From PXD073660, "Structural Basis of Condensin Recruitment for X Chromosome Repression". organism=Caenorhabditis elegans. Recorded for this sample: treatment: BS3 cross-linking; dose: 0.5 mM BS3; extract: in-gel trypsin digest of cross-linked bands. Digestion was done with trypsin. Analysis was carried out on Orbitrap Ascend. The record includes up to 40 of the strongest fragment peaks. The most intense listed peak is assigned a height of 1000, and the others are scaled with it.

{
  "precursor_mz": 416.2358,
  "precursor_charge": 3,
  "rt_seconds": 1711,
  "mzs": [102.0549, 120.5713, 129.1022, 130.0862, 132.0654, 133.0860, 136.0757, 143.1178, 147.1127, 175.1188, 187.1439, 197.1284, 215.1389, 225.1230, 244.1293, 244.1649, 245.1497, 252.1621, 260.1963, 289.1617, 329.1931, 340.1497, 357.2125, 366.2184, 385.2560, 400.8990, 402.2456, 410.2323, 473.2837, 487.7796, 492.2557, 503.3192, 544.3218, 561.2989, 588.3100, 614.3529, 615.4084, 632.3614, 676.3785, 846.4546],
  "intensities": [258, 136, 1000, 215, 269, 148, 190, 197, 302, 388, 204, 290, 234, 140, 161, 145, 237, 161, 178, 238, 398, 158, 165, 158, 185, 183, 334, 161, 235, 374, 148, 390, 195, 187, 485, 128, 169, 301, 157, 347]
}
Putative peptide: TLK(cm)DVEDKIK (70%)
Precursor neutral mass: 1245.686 Da
Annotation: 102.0549 = imm E, 129.1022 = y1-H2O, 130.0862 = y1-NH3, 147.1127 = y1, 187.1439 = a2, 197.1284 = b2-H2O, 215.1389 = b2, 252.1621 = y4(2+), 260.1963 = y2, 357.2125 = y6-H2O(2+), 366.2184 = y6(2+), 410.2323 = prec-H2O(3+), 503.3192 = y4, 614.3529 = y5-H2O, 632.3614 = y5, 846.4546 = y7